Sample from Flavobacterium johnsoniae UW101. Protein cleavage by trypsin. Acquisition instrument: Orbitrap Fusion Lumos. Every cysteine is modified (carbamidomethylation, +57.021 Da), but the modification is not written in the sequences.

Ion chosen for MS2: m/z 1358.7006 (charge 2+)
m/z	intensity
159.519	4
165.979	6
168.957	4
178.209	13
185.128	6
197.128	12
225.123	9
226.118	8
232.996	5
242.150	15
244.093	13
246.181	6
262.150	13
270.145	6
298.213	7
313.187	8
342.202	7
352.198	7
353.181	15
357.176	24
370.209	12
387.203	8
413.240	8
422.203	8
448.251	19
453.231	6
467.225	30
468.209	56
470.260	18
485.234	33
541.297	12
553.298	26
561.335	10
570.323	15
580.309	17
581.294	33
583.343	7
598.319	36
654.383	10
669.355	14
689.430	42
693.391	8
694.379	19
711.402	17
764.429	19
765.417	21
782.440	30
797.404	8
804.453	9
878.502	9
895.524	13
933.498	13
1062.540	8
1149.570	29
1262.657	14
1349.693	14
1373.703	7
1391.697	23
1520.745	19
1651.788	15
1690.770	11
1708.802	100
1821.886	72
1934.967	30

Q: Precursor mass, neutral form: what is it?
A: (m/z − 1.00728) × 2 = 2715.387 Da.

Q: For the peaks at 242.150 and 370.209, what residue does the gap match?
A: Gap 128.059: glutamine (Q), residue mass 128.059.

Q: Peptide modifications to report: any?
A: No, none.

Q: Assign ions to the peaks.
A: 262.150 (y(2)) | 448.251 (y(4)) | 561.335 (y(5)) | 689.430 (y(6)) | 804.453 (y(7)) | 933.498 (y(8)) | 1062.540 (y(9)) | 1149.570 (y(10)) | 1262.657 (y(11)) | 1391.697 (y(12)) | 1520.745 (y(13)) | 1651.788 (y(14)) | 1708.802 (y(15)) | 1821.886 (y(16)) | 1934.967 (y(17)) | 242.150 (b(2)) | 370.209 (b(3)) | 485.234 (b(4)) | 598.319 (b(5)) | 711.402 (b(6)) | 782.440 (b(7)) | 895.524 (b(8)) | 225.123 (b(2)-NH3) | 352.198 (b(3)-H2O) | 353.181 (b(3)-NH3) | 467.225 (b(4)-H2O) | 468.209 (b(4)-NH3) | 580.309 (b(5)-H2O) | 581.294 (b(5)-NH3) | 693.391 (b(6)-H2O) | 694.379 (b(6)-NH3) | 764.429 (b(7)-H2O) | 765.417 (b(7)-NH3) | 878.502 (b(8)-NH3) | 570.323 (a(5)) | 1349.693 (precursor-H2O^2) | 185.128 (int IA) | 244.093 (int QD) | 298.213 (int IIA) | 342.202 (int DII) | 357.176 (int LQD) | 413.240 (int DIIA) | 470.260 (int LQDI)

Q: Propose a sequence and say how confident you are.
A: {"QLQDIIAILGMEELSEEDKLSVSR": "secure"}

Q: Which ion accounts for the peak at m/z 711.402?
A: That's b(6) at m/z 711.402, in other words the first 6 residues (QLQDII), charge 1+.